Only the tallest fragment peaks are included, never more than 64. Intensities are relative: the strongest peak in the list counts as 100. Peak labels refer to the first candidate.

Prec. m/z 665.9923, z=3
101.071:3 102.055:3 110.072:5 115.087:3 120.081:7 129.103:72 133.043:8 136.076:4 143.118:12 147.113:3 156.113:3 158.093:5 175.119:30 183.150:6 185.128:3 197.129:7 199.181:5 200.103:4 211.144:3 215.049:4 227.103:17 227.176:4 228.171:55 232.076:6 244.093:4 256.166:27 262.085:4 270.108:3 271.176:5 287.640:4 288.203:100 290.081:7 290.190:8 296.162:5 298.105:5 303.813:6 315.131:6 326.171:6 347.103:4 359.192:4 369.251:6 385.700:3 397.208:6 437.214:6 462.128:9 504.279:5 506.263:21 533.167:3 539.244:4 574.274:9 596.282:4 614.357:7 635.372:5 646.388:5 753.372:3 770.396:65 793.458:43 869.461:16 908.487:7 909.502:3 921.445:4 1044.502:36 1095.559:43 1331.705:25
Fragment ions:
  175.12 y1+
  437.21 y3+
  574.27 y4+
  287.64 y4++
  770.40 y6+
  385.70 y6++
  869.46 y7+
  1095.56 y9+
  256.17 b2+
  369.25 b3+
  158.09 y1-NH3+
  753.37 y6-NH3+
  129.10 a1+
  228.17 a2+
  185.13 int(IA)
  197.13 int(VP)
  227.10 int(PE)
  232.08 int(AC[+57.0215])
  262.09 int(C[+57.0215]E-CO)
  270.11 int(GDP)
  290.08 int(C[+57.0215]E)
  326.17 int(PEV)
  347.10 int(C[+57.0215]EG)
  462.13 int(C[+57.0215]EGD)
  596.28 int(PVHFD)
  102.06 E immonium
  110.07 H immonium
  120.08 F immonium
  133.04 C(cam) immonium
Assignment: [+57.0215]-VVIAC[+57.0215]EGDPEVPVHFDR
Est. probability: 0.70
Not ruled out: none
Measured neutral mass: 1994.955 Da

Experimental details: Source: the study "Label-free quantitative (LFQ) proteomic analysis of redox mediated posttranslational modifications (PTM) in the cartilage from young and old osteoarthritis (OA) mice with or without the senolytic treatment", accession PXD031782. The sample was sourced from Mus musculus. Peptides were generated by digestion with trypsin. Recorded on Q Exactive HF.